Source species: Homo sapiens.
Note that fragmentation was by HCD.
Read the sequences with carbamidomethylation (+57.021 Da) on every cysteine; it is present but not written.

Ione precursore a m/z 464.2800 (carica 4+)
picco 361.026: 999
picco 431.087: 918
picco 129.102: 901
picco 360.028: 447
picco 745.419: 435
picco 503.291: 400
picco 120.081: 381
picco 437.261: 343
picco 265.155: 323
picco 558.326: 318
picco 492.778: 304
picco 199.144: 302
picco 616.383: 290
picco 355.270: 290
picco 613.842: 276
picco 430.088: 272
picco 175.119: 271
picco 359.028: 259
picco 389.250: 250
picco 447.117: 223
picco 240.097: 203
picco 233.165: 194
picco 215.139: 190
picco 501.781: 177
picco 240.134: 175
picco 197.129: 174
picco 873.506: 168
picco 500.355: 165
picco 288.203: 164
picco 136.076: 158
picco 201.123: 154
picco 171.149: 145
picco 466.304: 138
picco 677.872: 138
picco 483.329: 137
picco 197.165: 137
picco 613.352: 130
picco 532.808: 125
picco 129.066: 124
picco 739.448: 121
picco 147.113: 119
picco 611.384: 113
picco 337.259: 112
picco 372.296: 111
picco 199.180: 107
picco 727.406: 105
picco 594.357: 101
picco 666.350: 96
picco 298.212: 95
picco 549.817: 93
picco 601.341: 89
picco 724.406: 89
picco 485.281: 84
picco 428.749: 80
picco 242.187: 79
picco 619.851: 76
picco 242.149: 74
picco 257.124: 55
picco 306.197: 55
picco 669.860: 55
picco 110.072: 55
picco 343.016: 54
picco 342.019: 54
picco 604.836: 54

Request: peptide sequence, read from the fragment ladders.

The 4+ precursor at m/z 464.2800 corresponds to a neutral mass of 1853.091 Da.

The y series is read from the C-terminus and starts from water plus a proton (19.018):
y1 175.119: +156.101 = R
y2 288.203: +113.084 = L/I
y3 389.250: +101.047 = T
y4 503.291: +114.041 = N
y5 616.383: +113.092 = L/I
y6 745.419: +129.036 = E
y7 873.506: +128.087 = K
Interval from the last y ion to the full peptide (MH+): 980.59 = a stretch of undetermined residues

The b ladder begins at 1.007 (a proton) and is read from the N-terminus:
b2 242.187: +241.180 = possibly K + L/I (order not shown)
b3 355.270: +113.083 = L/I
b4 483.329: +128.059 = Q
b5 611.384: +128.055 = Q
b6 739.448: +128.064 = Q

Between the cleavages of b 739.448 and y 873.506, by the precursor mass: 242.15 = possibly K + N (order not shown)

What the steps support is [241.180 Da]LQQQ[242.15 Da]KELNTLR; they leave the rest open. L = Leu or Ile.

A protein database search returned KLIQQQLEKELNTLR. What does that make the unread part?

The gap of 241.180 is KL, calculated 241.179.
The gap of 242.15 is LE, calculated 242.127.
Calculated mass 1853.073 Da; observed 1853.091 Da.

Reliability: fairly confident, 90%
Marked peaks: y1 +R at 175.119, y2 +L at 288.203, y3 +T at 389.250, y4 +N at 503.291, y5 +L at 616.383, y6 +E at 745.419, y7 +K at 873.506, y7(2+) at 437.261, y8(2+) +E at 501.781, y9(2+) +L at 558.326, b2 +KL at 242.187, b3 +I at 355.270, b4 +Q at 483.329, b5 +Q at 611.384, b5(2+) at 306.197, b6 +Q at 739.448, b10(2+) at 619.851, y4-H2O at 485.281, y6-H2O at 727.406, y7-NH3(2+) at 428.749, y8-H2O(2+) at 492.778, y9-NH3(2+) at 549.817, y10-H2O(2+) at 613.352, y10-NH3(2+) at 613.842, y11-NH3(2+) at 677.872, b3-H2O at 337.259, b4-NH3 at 466.304, b4-H2O(2+) at 233.165, b5-NH3 at 594.357, b12-H2O(2+) at 724.406, internal TL-H2O at 197.129, internal TL at 215.139, internal IQ at 242.149, internal QQ at 257.124